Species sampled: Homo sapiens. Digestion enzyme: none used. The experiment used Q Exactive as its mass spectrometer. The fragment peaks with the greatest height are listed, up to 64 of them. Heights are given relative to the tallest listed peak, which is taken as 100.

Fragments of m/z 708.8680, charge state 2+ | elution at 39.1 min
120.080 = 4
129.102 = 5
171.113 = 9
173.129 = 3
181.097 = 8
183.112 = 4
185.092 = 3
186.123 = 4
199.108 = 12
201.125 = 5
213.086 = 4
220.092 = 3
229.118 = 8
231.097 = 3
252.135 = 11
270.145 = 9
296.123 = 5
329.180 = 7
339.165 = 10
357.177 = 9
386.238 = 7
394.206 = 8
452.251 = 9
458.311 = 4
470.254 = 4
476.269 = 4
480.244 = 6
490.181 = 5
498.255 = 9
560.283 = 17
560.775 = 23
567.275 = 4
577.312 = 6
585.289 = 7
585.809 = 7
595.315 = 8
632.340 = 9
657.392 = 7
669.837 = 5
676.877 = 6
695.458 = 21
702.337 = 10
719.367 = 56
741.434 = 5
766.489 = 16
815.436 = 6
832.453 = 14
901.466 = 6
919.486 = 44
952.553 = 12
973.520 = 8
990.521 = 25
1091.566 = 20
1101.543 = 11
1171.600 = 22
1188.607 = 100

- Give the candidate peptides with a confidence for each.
  LDPTASISAKVNNS (confident)

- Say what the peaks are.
  internal-PT-CO = 171.113 | internal-PT-H2O = 181.097 | internal-DP-CO = 185.092 | internal-PT = 199.108 | a2 = 201.125 | internal-DP = 213.086 | y2 = 220.092 | b2 = 229.118 | internal-PTA-H2O = 252.135 | internal-PTA = 270.145 | internal-PTAS = 357.177 | internal-SAKV = 386.238 | b5-H2O = 480.244 | b5 = 498.255 | b6-H2O = 567.275 | b6 = 585.289 | y12-H2O++ = 585.809 | y6 = 632.340 | y7-NH3 = 702.337 | y7 = 719.367 | y8-NH3 = 815.436 | y8 = 832.453 | y9-H2O = 901.466 | y9 = 919.486 | y10 = 990.521 | y11 = 1091.566 | y12-NH3 = 1171.600 | y12 = 1188.607

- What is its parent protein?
  Non-selective voltage-gated ion channel VDAC2 (VDAC2, P45880), residues 238 to 251.

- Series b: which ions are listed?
  b2, b5 and b6.